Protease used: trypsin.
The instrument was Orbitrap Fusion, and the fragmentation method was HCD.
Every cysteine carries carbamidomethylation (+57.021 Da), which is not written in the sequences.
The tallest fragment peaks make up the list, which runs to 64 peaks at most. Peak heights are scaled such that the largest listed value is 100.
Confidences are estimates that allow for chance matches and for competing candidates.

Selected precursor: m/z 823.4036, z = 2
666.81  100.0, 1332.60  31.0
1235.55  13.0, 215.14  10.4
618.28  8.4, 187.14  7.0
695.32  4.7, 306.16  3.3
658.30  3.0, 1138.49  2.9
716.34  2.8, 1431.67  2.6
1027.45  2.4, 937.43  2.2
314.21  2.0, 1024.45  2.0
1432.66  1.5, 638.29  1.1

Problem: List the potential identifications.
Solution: TIVPPNSNQPYEMR - high

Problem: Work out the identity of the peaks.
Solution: 187.14 (a2) | 215.14 (b2) | 306.16 (y2) | 314.21 (b3) | 618.28 (y10^2) | 638.29 (internal PPNSNQ) | 658.30 (y11-NH3^2) | 666.81 (y11^2) | 695.32 (y5) | 716.34 (y12^2) | 937.43 (y7) | 1024.45 (y8) | 1138.49 (y9) | 1235.55 (y10) | 1332.60 (y11) | 1431.67 (y12)

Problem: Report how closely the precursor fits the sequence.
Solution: theoretical_mz=823.4038; error=-0.2 ppm.

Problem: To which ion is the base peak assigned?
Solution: m/z: 666.81 | Ion: y11^2 | Description: the last 11 residues (PPNSNQPYEMR), charge 2+

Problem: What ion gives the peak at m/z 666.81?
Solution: m/z 666.81 is assigned as y11^2, that is, the last 11 residues (PPNSNQPYEMR), charge 2+.